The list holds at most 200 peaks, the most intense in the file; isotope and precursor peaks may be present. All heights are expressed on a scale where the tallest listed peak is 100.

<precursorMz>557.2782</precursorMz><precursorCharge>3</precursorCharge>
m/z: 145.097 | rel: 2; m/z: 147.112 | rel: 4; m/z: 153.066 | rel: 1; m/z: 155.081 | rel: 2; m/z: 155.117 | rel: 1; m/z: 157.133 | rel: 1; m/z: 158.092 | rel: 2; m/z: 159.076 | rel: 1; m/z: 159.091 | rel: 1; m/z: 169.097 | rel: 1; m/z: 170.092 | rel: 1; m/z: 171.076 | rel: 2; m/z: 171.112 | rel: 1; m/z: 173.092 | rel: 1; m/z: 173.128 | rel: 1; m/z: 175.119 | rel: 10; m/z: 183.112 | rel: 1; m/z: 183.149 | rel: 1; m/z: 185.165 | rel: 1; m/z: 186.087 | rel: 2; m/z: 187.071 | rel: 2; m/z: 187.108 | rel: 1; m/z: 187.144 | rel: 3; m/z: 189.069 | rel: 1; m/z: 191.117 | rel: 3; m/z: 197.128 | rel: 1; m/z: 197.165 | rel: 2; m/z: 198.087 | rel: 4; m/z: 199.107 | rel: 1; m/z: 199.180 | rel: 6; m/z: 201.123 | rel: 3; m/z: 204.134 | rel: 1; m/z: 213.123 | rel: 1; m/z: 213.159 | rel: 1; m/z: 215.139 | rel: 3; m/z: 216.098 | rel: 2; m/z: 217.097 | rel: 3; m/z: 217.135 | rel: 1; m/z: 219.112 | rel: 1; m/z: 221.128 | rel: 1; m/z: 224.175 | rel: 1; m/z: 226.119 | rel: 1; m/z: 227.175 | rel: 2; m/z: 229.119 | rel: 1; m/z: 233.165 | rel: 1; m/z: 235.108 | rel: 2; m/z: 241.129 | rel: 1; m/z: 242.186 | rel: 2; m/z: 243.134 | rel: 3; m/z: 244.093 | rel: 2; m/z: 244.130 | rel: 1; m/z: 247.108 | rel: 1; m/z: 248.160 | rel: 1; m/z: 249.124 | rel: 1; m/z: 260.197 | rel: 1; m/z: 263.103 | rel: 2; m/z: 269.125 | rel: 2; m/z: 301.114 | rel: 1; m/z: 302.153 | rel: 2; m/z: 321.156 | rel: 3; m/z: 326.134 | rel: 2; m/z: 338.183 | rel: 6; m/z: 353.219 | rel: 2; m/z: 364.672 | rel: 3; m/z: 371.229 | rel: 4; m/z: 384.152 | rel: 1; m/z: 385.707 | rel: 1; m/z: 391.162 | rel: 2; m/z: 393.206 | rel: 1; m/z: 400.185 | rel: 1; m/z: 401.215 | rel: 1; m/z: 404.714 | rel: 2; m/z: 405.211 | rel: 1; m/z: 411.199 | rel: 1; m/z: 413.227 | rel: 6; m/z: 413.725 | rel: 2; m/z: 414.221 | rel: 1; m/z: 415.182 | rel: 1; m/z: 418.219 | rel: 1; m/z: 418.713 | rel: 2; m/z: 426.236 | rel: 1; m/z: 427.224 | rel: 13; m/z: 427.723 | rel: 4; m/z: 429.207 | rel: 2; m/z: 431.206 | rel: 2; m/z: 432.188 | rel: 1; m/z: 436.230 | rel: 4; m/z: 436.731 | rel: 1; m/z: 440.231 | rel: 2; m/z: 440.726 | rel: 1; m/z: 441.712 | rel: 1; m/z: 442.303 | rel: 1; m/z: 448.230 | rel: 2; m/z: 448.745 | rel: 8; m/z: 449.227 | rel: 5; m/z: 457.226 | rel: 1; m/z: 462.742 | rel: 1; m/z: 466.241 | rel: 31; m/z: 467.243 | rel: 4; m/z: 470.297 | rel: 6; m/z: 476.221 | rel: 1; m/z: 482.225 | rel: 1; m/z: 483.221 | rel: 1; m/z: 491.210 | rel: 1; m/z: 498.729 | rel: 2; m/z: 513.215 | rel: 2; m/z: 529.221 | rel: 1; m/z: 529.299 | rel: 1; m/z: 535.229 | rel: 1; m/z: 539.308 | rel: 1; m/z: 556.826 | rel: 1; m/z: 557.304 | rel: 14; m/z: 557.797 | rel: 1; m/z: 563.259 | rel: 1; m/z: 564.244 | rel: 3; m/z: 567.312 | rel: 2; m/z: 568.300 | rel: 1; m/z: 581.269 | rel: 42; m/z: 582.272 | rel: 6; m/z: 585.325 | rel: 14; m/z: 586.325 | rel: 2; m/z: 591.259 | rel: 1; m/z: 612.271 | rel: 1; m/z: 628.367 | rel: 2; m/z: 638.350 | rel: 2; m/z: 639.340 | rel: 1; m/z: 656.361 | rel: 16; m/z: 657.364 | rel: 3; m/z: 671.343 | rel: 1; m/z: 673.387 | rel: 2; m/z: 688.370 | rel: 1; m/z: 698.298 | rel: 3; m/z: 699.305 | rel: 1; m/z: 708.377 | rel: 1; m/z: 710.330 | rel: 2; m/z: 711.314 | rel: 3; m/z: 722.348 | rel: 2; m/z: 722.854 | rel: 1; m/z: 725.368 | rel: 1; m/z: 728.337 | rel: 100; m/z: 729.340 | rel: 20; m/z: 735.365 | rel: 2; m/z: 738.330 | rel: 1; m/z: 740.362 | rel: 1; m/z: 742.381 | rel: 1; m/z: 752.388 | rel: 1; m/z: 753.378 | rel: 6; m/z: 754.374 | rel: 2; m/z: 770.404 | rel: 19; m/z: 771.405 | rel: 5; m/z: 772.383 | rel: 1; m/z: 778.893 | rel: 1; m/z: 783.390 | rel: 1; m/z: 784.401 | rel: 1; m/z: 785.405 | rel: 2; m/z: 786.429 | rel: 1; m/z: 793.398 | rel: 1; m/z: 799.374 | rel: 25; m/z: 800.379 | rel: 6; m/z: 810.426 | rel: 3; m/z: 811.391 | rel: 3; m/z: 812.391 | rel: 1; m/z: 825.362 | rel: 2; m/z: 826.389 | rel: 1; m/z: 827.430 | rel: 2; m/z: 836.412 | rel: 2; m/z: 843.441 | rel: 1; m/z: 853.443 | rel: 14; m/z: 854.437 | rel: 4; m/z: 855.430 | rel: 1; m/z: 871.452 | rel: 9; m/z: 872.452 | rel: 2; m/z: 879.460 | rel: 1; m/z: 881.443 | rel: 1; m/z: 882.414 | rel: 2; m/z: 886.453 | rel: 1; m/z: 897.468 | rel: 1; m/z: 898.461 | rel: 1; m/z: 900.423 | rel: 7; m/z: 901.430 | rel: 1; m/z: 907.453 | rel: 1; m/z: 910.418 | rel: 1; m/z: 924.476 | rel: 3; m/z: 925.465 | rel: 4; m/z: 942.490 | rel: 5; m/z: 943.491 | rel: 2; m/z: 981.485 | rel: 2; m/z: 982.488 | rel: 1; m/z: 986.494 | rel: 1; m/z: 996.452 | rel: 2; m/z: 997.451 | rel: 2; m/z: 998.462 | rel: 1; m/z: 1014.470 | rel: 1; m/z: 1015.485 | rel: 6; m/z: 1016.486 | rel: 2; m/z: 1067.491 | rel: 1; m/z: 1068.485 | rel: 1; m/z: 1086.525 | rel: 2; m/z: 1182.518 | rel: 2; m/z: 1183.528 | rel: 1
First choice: KLEVDANTAFDQYR (confident)
Elemental formula: C73H112N20O25
Calculated mass: 1668.8107 Da
Intensity explained: 71%
Cleavages seen: 12 of 13
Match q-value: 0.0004
Precursor neutral mass: 1668.813 Da
Annotation: 145.097 = internal TA-28 | 155.081 = internal TA-18 | 158.092 = y1-17 | 159.076 = internal DA-28 | 173.092 = internal TA | 175.119 = y1 | 186.087 = internal AN | 187.071 = internal DA | 191.117 = internal AF-28 | 198.087 = internal NT-18 | 201.123 = internal EV-28 | 215.139 = internal LE-28 | 216.098 = internal NT | 219.112 = internal AF | 224.175 = b2-18 | 229.119 = internal EV | 235.108 = internal FD-28 | 242.186 = b2 | 243.134 = internal LE | 244.093 = internal DQ | 263.103 = internal FD | 301.114 = internal DAN | 321.156 = y2-17 | 338.183 = y2 | 353.219 = b3-18 | 364.672 = y5(2+) | 371.229 = b3 | 385.707 = b7(2+) | 391.162 = internal FDQ | 400.185 = internal VDAN | 415.182 = internal EVDA | 427.224 = b8-18(2+) | 427.723 = b8-18(2+) iso1 | 436.230 = b8(2+) | 436.731 = b8(2+) iso1 | 441.712 = y7-18(2+) | 442.303 = a4 | 448.230 = y3-18 | 457.226 = internal LEVD | 462.742 = b9-18(2+) | 466.241 = y3 | 467.243 = y3 iso1 | 470.297 = b4 | 498.729 = y8-18(2+) | 563.259 = y4-18 | 564.244 = y4-17 | 567.312 = b5-18 | 568.300 = b5-17 | 581.269 = y4 | 582.272 = y4 iso1 | 585.325 = b5 | 586.325 = b5 iso1 | 628.367 = a6 | 638.350 = b6-18 | 639.340 = b6-17 | 656.361 = b6 | 657.364 = b6 iso1 | 710.330 = y5-18 | 711.314 = y5-17 | 728.337 = y5 | 729.340 = y5 iso1 | 752.388 = b7-18 | 753.378 = b7-17 | 770.404 = b7 | 771.405 = b7 iso1 | 799.374 = y6 | 800.379 = y6 iso1 | 853.443 = b8-18 | 871.452 = b8 | 872.452 = b8 iso1 | 882.414 = y7-18 | 900.423 = y7 | 901.430 = y7 iso1 | 924.476 = b9-18 | 925.465 = b9-17 | 942.490 = b9 | 943.491 = b9 iso1 | 996.452 = y8-18 | 997.451 = y8-18 iso1 | 998.462 = y8-18 iso2 | 1014.470 = y8 | 1067.491 = y9-18 | 1068.485 = y9-18 iso1 | 1182.518 = y10-18 | 1183.528 = y10-18 iso1
Probably co-isolated: MGLLSEDYGK/2 at m/z 556.77, with 147.112 = y1 | 189.069 = b2 | 204.134 = y2 | 302.153 = b3 | 482.225 = y4 | 698.298 = y6 | 981.485 = y9

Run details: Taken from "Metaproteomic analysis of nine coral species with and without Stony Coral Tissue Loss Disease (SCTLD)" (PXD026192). Sample details: organism: Meandrina meandrites; material: coral nubbin (tissue with skeleton). The digest was prepared with trypsin. The instrument used was Orbitrap Fusion Lumos.